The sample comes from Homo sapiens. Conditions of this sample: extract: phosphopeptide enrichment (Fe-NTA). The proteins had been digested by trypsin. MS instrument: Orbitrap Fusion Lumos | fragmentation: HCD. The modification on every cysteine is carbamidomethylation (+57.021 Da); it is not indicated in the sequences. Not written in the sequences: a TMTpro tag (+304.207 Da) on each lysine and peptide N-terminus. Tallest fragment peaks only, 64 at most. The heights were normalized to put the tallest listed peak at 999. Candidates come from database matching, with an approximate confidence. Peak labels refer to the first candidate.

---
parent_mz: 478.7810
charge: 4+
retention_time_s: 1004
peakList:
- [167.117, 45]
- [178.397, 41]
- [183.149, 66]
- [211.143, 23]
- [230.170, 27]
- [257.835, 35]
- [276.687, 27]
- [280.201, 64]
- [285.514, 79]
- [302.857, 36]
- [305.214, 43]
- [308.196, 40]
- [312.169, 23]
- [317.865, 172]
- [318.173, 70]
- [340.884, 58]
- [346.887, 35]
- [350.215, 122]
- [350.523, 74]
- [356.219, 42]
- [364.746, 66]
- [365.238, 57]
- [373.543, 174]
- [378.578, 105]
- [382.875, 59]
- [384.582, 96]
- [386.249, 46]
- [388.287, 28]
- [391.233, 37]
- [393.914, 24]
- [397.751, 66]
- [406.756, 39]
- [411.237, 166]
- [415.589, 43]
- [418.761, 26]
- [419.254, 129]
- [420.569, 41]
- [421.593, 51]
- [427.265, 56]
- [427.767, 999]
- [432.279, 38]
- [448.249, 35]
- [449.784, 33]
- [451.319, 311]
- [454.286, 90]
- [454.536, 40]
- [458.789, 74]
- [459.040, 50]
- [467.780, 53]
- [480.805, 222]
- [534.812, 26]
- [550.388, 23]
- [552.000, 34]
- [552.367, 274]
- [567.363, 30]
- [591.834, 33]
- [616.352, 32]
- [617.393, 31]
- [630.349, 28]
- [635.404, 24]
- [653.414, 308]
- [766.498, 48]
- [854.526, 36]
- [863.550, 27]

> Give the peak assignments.
y1 451.319; y2 552.367; y2++ 276.687; y3 653.414; y4 766.498; y5 863.550; y5++ 432.279; y6++ 480.805; b3++ 308.196; b4++ 386.249; b4+++ 257.835; b5+++ 318.173; b6+++ 350.523; b7+++ 382.875; b8++ 630.349; b8+++ 420.569; y3-H2O 635.404; b5-H3PO4 854.526; b5-H3PO4++ 427.767; parent-H3PO4++++ 454.286; int(PI-CO) 183.149; int(PI) 211.143; cleaved tag 305.214; parent-H3PO4++++ isotope 454.536

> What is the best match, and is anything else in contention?
RGPRT[Phospho]PPITTK, probability 99%

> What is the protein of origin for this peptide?
Zinc finger CCCH domain-containing protein 13 (ZC3H13, Q5T200), residues 1029 to 1039.

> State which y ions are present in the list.
y1, y2, y3, y4, y5 and y6.